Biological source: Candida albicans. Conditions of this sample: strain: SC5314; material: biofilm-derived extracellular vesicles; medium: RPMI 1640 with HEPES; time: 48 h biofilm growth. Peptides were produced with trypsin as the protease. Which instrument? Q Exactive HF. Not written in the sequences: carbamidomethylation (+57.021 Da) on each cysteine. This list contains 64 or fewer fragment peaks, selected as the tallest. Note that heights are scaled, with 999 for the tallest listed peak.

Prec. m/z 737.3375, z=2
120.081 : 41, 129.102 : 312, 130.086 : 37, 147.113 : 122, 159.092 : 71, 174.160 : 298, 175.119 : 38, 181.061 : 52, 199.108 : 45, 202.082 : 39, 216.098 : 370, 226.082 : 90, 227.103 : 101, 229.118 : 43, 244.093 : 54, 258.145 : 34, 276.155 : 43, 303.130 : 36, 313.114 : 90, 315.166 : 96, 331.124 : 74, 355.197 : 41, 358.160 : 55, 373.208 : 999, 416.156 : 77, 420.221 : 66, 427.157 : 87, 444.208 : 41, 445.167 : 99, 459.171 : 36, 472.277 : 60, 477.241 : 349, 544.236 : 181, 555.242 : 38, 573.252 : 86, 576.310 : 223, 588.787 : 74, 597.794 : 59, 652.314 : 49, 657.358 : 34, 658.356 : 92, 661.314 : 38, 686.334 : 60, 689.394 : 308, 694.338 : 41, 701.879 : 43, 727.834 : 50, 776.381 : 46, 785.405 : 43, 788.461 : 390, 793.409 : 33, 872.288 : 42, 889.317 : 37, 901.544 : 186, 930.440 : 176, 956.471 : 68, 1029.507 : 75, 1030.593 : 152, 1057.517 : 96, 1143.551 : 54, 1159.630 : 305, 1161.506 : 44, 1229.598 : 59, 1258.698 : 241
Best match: (+42.01)-SNSNVDDDLVPEK
Posterior probability: 99%
Other candidates: none in contention
Modifications: acetylation on the N-terminus | Molecular formula: C60H96N16O27 | Theoretical neutral mass: 1472.6631 Da | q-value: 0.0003 | From protein: Rho GDP-dissociation inhibitor (RDI1, Q5AND4) | Residues: 2-14 | Order not shown by the fragments: S1-N2
Peak identities:
* 147.113 = y1
* 276.155 = y2
* 373.208 = y3
* 472.277 = y4
* 930.440 = y8
* 1029.507 = y9
* 1143.551 = y10
* 244.093 = b2
* 331.124 = b3
* 445.167 = b4
* 544.236 = b5
* 889.317 = b8
* 129.102 = y1-H2O
* 130.086 = y1-NH3
* 258.145 = y2-H2O
* 355.197 = y3-H2O
* 226.082 = b2-H2O
* 313.114 = b3-H2O
* 427.157 = b4-H2O
* 872.288 = b8-NH3
* 216.098 = a2
* 303.130 = a3
* 459.171 = int. DDDL
Looks chimeric with: SQVEEIVLVGGSTR [z=2] - y1 175.119, b3 315.166, y4 420.221, b4 444.208, y5 477.241, b5 573.252, y6 576.310, b6 686.334, y7 689.394, b7 785.405, y8 788.461, y9 901.544, y10 1030.593, y11 1159.630, y12 1258.698